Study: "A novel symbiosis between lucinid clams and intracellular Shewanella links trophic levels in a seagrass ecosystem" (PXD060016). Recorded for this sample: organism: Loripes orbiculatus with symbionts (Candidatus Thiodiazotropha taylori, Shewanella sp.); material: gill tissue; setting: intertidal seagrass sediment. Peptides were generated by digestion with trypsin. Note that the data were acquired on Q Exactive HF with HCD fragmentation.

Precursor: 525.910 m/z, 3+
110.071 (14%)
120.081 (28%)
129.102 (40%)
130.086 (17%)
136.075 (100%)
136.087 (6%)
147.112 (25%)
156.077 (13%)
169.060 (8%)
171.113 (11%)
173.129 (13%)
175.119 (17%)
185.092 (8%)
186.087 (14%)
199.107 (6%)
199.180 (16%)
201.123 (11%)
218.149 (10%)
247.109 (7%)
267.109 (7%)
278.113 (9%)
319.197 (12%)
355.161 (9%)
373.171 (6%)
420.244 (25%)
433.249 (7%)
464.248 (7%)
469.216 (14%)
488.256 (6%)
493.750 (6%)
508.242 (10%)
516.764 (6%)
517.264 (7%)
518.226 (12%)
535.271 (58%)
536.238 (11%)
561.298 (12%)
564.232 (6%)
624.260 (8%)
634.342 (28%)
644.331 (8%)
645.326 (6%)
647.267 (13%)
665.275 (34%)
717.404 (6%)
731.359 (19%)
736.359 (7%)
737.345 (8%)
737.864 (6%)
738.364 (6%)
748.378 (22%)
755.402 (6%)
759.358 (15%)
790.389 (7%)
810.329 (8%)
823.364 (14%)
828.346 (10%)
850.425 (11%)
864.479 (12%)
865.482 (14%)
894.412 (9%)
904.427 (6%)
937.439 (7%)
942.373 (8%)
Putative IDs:
1. TPSSYEYNVDTTAK - 99%
Mods: none
Elemental formula: C68H102N16O27
Cleavages seen: 11 of 13
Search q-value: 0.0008
Measured neutral mass: 1574.708 Da
Labelled peaks:
110.071 (14%) ?
120.081 (28%) ?
129.102 (40%) y1-H2O
130.086 (17%) y1-NH3
136.075 (100%) imm. Y
136.087 (6%) ?
147.112 (25%) y1
156.077 (13%) ?
169.060 (8%) ?
171.113 (11%) a2
173.129 (13%) ?
175.119 (17%) ?
185.092 (8%) int(PS)
186.087 (14%) ?
199.107 (6%) b2
199.180 (16%) ?
201.123 (11%) y2-NH3
218.149 (10%) y2
247.109 (7%) ?
267.109 (7%) ?
278.113 (9%) int(YN)
319.197 (12%) y3
355.161 (9%) b4-H2O
373.171 (6%) b4
420.244 (25%) y4
433.249 (7%) ?
464.248 (7%) ?
469.216 (14%) ?
488.256 (6%) ?
493.750 (6%) ?
508.242 (10%) a5
516.764 (6%) ?
517.264 (7%) y5-H2O
518.226 (12%) b5-H2O
535.271 (58%) y5
536.238 (11%) b5
561.298 (12%) ?
564.232 (6%) int(PSSYE)
624.260 (8%) ?
634.342 (28%) y6
644.331 (8%) ?
645.326 (6%) ?
647.267 (13%) b6-H2O
665.275 (34%) b6
717.404 (6%) ?
731.359 (19%) y7-NH3
736.359 (7%) ?
737.345 (8%) ?
737.864 (6%) ?
738.364 (6%) ?
748.378 (22%) y7
755.402 (6%) ?
759.358 (15%) ?
790.389 (7%) ?
810.329 (8%) b7-H2O
823.364 (14%) ?
828.346 (10%) b7
850.425 (11%) ?
864.479 (12%) ?
865.482 (14%) ?
894.412 (9%) y8-NH3
904.427 (6%) ?
937.439 (7%) ?
942.373 (8%) b8